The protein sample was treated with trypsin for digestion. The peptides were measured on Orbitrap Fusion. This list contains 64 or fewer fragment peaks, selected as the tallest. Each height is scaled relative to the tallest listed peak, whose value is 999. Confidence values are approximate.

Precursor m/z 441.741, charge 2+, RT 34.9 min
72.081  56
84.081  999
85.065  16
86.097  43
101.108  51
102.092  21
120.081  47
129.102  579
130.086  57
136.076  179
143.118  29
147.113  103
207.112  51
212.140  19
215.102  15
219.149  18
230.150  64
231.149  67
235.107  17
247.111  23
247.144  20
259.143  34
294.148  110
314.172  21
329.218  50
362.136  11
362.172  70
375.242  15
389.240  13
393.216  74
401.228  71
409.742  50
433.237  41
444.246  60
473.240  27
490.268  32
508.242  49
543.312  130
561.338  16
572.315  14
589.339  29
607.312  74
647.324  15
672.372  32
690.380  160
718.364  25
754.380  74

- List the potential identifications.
  KFVDVM[+15.9949]K
Assignment confidence: 0.99

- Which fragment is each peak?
  72.081: immonium V | 84.081: immonium K-NH3 | 101.108: a1 | 120.081: immonium F | 129.102: y1-H2O | 130.086: y1-NH3 | 147.113: y1 | 230.150: y2-CH4SO | 259.143: b2-NH3 | 294.148: y2 | 314.172: VDV internal | 329.218: y3-CH4SO | 362.136: DVM[+15.9949] internal | 362.172: FVD internal | 375.242: b3 | 393.216: y3 | 409.742: precursor-CH4SO(2+) | 444.246: y4-CH4SO | 473.240: b4-NH3 | 490.268: b4 | 508.242: y4 | 543.312: y5-CH4SO | 561.338: a5 | 572.315: b5-NH3 | 589.339: b5 | 607.312: y5 | 672.372: b6-CH4SO | 690.380: y6-CH4SO | 718.364: b6-H2O | 754.380: y6

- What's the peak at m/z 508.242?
  The signal at m/z 508.242 corresponds to y4, namely the last 4 residues (DVMK), charge 1+.

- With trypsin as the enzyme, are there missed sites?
  1, on the C-terminal side of K1.

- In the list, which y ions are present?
  y1, y2, y3, y4, y5 and y6.